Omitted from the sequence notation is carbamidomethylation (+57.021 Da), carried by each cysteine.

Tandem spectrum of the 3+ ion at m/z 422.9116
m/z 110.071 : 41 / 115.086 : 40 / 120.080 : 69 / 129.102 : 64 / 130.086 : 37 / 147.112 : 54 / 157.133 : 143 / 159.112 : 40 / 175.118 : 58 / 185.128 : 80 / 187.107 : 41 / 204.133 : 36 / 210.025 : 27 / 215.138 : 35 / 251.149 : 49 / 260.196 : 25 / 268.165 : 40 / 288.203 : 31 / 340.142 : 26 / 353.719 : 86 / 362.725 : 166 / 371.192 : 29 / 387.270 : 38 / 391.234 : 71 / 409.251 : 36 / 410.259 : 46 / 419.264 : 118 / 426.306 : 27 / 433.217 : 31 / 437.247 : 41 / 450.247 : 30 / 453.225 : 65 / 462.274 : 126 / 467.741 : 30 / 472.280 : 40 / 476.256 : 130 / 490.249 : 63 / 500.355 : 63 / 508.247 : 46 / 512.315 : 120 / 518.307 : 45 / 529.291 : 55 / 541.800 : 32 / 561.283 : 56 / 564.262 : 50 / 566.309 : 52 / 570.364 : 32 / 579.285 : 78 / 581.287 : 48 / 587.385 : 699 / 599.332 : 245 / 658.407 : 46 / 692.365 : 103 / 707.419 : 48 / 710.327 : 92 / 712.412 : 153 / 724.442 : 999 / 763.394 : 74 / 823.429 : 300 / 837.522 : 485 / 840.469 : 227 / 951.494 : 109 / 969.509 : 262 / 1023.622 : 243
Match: LALEQLHAMIK
Confidence: confident, 99%
Molecular formula: C57H99N15O15S
Error: -2.8 ppm
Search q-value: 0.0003
Annotation: 969.509 = y8, 599.332 = y5, 840.469 = y7, 712.412 = y6, 157.133 = a2, 476.256 = y8-H2O(2+), 462.274 = y4, 951.494 = y8-H2O, 185.128 = b2, 391.234 = y3, 453.225 = LHAM internal, 129.102 = y1-H2O, 147.112 = y1, 508.247 = EQLH internal, 110.071 = H immonium, 130.086 = y1-NH3, 541.800 = y9(2+), 450.247 = QLHA internal, 371.192 = LEQ internal, 340.142 = HAM internal, 260.196 = y2
Likely co-fragmented peptide: AAVSVLHSLVLR (3+), giving 175.118 = y1, 288.203 = y2, 387.270 = y3, 500.355 = y4, 587.385 = y5, 724.442 = y6, 837.522 = y7, 1023.622 = y9

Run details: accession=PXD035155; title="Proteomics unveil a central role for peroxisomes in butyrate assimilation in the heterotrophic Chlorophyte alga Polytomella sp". Biological source: Polytomella sp. SAG 198.80. Sample conditions: strain: SAG 198.80; material: cells; medium: HBP medium with butyrate (1 gC/L); time: exponential growth phase. The protein sample was treated with trypsin for digestion. Tandem mass spectra were obtained on Q Exactive HF.